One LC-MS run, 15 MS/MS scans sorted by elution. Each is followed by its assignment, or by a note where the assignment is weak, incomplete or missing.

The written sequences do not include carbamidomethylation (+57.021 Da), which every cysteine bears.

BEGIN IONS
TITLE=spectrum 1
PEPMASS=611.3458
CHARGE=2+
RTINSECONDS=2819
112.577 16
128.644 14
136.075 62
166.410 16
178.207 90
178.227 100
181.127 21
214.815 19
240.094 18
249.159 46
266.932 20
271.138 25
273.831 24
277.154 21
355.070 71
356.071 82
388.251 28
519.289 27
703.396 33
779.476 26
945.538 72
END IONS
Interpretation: YLK[+114.0429]DVTLQK (90%)
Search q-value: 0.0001; From protein: Large ribosomal subunit protein uL22 (RPL17, P18621); Residues: 47-55; Taxon: Homo sapiens; Observed mass: 1220.677 Da
Marked peaks:
  388.251 y3
  703.396 y6
  945.538 y7
  277.154 b2
  519.289 b3
  249.159 a2
  136.075 Y immonium

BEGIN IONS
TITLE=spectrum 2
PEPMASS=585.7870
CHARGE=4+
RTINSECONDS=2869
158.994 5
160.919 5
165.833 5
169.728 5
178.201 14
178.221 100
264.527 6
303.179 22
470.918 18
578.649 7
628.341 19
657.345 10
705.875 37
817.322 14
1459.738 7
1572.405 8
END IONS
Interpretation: QCVENADLPEGEKK[+114.0429]PIDQR (45%); or QCVENADLPEGEK[+114.0429]KPIDQR (40%)
From protein: 26S proteasome non-ATPase regulatory subunit 1 (PSMD1, Q99460); Residues: 111-129; Taxon: Homo sapiens; Observed mass: 2339.119 Da
Marked peaks, assuming the first:
  303.179 y2
  628.341 y5
  657.345 y10^2
  705.875 y11^2
  470.918 y11^3
  817.322 b7

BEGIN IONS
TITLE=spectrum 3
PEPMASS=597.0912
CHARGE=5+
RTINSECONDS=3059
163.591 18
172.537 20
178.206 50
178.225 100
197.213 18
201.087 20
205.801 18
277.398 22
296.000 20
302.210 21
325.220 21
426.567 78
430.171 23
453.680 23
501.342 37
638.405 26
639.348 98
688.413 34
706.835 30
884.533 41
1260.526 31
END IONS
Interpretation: YEHANDDK[+114.0429]SSLKSDPEGENIHAGLLK (35%); or YEHANDDKSSLK[+114.0429]SDPEGENIHAGLLK (25%)
Observed mass: 2980.420 Da
Marked peaks, assuming the first:
  501.342 y5
  638.405 y6
  639.348 y12^2
  426.567 y12^3
  430.171 b3

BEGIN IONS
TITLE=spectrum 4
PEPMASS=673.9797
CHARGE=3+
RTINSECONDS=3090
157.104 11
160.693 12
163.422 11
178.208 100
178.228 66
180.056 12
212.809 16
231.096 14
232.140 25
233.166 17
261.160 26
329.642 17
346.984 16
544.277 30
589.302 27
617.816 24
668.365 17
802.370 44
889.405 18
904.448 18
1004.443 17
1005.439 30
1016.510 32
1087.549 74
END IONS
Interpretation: TEK[+114.0429]SGSIGAADSPENWEK (60%)
Observed mass: 2018.917 Da
Marked peaks:
  802.370 y6
  889.405 y7
  1004.443 y8
  231.096 b2
  1016.510 b10

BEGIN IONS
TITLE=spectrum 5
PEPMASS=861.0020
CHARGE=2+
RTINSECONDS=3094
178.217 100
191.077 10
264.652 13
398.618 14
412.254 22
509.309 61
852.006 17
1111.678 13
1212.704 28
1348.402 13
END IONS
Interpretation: GSKGK[+114.0429]LEAIITPPPAK (35%); or GSK[+114.0429]GKLEAIITPPPAK (25%)
Observed mass: 1719.989 Da
Marked peaks, assuming the first:
  412.254 y4
  509.309 y5
  1212.704 b11
  852.006 precursor-H2O^2

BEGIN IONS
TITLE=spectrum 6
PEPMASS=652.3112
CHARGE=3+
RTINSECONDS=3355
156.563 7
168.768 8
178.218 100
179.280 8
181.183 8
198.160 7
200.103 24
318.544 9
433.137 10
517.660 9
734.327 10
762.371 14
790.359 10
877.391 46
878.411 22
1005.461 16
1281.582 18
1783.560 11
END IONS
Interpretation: AQMTK[+114.0429]YLQSNSNNWR (90%)
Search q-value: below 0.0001; From protein: E3 ubiquitin-protein ligase HUWE1 (HUWE1, Q7Z6Z7); Residues: 1604-1618; Taxon: Homo sapiens; Observed mass: 1953.912 Da
Marked peaks:
  790.359 y6
  877.391 y7
  762.371 y11^2
  878.411 y13^2
  200.103 b2

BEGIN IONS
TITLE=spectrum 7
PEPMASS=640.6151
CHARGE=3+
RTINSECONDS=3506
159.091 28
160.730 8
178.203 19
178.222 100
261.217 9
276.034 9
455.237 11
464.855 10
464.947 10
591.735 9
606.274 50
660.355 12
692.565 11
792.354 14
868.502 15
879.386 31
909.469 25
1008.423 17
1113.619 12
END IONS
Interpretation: ETK[+114.0429]EYFESWGESGEK (90%)
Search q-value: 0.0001; From protein: Lanosterol 14-alpha demethylase (CYP51A1, Q16850); Residues: 184-198; Taxon: Homo sapiens; Observed mass: 1918.823 Da
Marked peaks:
  606.274 y6
  792.354 y7
  879.386 y8
  1008.423 y9
  159.091 W immonium

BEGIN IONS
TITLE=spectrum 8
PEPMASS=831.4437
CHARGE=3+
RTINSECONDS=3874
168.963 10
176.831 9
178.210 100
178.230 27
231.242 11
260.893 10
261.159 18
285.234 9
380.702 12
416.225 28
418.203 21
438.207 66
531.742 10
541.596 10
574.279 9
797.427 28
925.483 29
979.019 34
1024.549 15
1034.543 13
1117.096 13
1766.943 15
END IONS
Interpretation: LFFQPHQAGLSK[+114.0429]VQAAEHTLR (90%)
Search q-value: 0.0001; From protein: Ubiquitin-like modifier-activating enzyme 5 (UBA5, Q9GZZ9); Residues: 116-136; Taxon: Homo sapiens; Observed mass: 2491.309 Da
Marked peaks:
  797.427 y7
  925.483 y8
  1024.549 y9
  979.019 y17^2
  261.159 b2
  1766.943 b15
  1034.543 y18-NH3^2

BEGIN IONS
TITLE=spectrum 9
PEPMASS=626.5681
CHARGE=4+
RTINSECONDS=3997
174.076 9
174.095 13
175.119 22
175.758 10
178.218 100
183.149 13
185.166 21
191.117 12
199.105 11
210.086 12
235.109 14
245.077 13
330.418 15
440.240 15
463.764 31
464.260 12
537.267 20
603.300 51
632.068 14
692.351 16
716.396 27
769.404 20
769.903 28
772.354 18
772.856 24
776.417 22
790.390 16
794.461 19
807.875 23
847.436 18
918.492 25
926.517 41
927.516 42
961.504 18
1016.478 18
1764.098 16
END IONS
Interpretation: IVK[+114.0429]GYTLADEEEDPLIYQHR (90%)
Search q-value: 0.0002; From protein: Serine/threonine-protein kinase mTOR (MTOR, P42345); Residues: 1216-1235; Taxon: Homo sapiens; Observed mass: 2502.243 Da
Marked peaks:
  175.119 y1
  440.240 y3
  603.300 y4
  926.517 y7
  463.764 y7^2
  772.354 y12^2
  807.875 y13^2
  1016.478 y17-NH3^2
  185.166 a2
  772.856 y12^2 13C
  927.516 y7 13C

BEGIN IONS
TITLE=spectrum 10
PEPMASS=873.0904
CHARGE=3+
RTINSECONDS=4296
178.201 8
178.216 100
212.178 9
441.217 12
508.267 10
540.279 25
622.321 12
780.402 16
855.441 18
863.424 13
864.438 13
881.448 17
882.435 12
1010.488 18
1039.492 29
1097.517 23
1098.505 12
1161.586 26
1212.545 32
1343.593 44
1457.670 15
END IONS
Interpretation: TTTHVPPELGQIMDSETFEK[+114.0429]SR (90%)
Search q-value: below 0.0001; From protein: CAAX prenyl protease 1 homolog (ZMPSTE24, O75844); Residues: 47-68; Taxon: Homo sapiens; Observed mass: 2616.249 Da
Marked peaks:
  780.402 y5
  881.448 y6
  1010.488 y7
  1097.517 y8
  1212.545 y9
  1343.593 y10
  1039.492 y17^2
  540.279 b5
  863.424 b8
  1161.586 b11
  508.267 b10-H2O^2
  622.321 int. PPELGQ

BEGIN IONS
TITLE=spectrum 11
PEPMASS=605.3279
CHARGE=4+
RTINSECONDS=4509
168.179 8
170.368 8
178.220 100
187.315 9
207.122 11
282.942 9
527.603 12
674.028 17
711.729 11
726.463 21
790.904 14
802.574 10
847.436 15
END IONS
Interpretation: DGIIVNIIHNTSDYHPK[+114.0429]VLR (90%)
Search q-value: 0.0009; From protein: TBC1 domain family member 31 (TBC1D31, Q96DN5); Residues: 25-44; Taxon: Homo sapiens; Observed mass: 2417.282 Da
Marked peaks:
  726.463 y5
  790.904 y12^2
  527.603 y12^3
  847.436 y13^2
  674.028 y16^3
  711.729 y17^3

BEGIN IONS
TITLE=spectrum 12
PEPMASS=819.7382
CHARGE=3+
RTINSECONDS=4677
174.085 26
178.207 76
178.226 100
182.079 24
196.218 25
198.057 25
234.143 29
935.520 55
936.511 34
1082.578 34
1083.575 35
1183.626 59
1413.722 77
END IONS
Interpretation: NSEGEATELITETFTSK[+114.0429]SAISK (60%)
Observed mass: 2456.193 Da
Marked peaks:
  234.143 y2
  1082.578 y9
  1183.626 y10
  1413.722 y12
  174.085 a2
  1083.575 y9 13C

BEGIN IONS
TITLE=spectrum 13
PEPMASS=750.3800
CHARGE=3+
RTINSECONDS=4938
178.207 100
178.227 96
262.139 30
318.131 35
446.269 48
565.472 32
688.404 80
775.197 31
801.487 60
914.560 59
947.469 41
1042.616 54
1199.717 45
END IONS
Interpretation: GTGFDGDQCLGVQLLELGK[+114.0429]K (85%); or GTGFDGDQCLGVQLLELGKK[+114.0429] (5%)
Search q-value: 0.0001; From protein: WD repeat and HMG-box DNA-binding protein 1 (WDHD1, O75717); Residues: 590-609; Taxon: Homo sapiens; Observed mass: 2248.118 Da
Marked peaks, assuming the first:
  446.269 y3
  688.404 y5
  801.487 y6
  914.560 y7
  1042.616 y8

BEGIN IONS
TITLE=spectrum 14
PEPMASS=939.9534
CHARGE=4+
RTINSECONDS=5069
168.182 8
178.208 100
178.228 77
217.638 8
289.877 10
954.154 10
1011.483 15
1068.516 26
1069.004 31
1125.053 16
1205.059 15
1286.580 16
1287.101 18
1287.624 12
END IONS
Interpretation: KEDIQK[+114.0429]ETVYCLNDDDETEVLKEDIIQGFR (30%); or K[+114.0429]EDIQKETVYCLNDDDETEVLKEDIIQGFR (30%)
Observed mass: 3755.784 Da
Marked peaks, assuming the first:
  1011.483 y17^2
  1068.516 y18^2
  1125.053 y19^2
  1205.059 y20^2
  1286.580 y21^2

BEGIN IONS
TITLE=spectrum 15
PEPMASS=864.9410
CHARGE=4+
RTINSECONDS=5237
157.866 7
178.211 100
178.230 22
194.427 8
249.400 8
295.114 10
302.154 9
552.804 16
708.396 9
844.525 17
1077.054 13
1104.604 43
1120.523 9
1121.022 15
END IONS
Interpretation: YHEKAADK[+114.0429]GVYIIGSSGFDSIPADLGVIYTR (30%); or YHEK[+114.0429]AADKGVYIIGSSGFDSIPADLGVIYTR (30%)
Observed mass: 3455.735 Da
Marked peaks, assuming the first:
  708.396 y6
  1104.604 y10
  552.804 y10^2
  1120.523 b20^2
  1121.022 b20^2 13C

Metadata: This sample is of Homo sapiens origin. Experimental condition: strain: HEK293T; material: cells; genotype: mysterin RING finger and ATPase mutant (H4014N/K2426A/K2775A) overexpression; extract: K-ε-GG ubiquitin remnant peptide enrichment. Proteins were proteolysed with trypsin. The instrument was Orbitrap Fusion Lumos, and the fragmentation method was HCD.